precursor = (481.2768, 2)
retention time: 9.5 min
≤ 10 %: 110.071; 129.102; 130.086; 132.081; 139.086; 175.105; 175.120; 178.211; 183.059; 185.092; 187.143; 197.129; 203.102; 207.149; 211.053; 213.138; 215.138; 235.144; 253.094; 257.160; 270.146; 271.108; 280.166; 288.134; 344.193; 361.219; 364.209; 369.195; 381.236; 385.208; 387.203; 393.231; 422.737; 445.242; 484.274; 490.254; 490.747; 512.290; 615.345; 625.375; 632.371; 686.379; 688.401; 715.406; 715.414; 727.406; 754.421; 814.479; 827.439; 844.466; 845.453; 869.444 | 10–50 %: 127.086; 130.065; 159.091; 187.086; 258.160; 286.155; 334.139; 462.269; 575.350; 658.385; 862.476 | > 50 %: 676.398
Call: VWTITSVR
Confidence: very strong
Also possible: n/a
Error: -0.2 ppm | Share of listed intensity explained: 60% | Backbone bonds with an ion: 6 of 7 | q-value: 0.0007 | Precursor neutral mass: 960.539 Da | Residues whose order the peaks leave open: S6-V7
Ions assigned: 159.091 is Imm-W, 175.120 is y1, 187.143 is internal TI-CO, 197.129 is internal TI-H2O, 215.138 is internal TI, 257.160 is y2-NH3, 258.160 is a2, 286.155 is b2, 288.134 is internal WT, 344.193 is y3-NH3, 361.219 is y3, 369.195 is b3-H2O, 387.203 is b3, 422.737 is y7-H2O(2+), 445.242 is y4-NH3, 462.269 is y4, 575.350 is y5, 658.385 is y6-H2O, 676.398 is y6, 844.466 is y7-H2O, 845.453 is y7-NH3, 862.476 is y7

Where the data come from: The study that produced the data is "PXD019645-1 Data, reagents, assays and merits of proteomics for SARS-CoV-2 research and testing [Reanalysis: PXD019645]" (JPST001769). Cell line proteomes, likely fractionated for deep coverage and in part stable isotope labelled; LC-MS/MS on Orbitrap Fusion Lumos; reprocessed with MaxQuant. enzyme=trypsin. MS used: Orbitrap Fusion Lumos.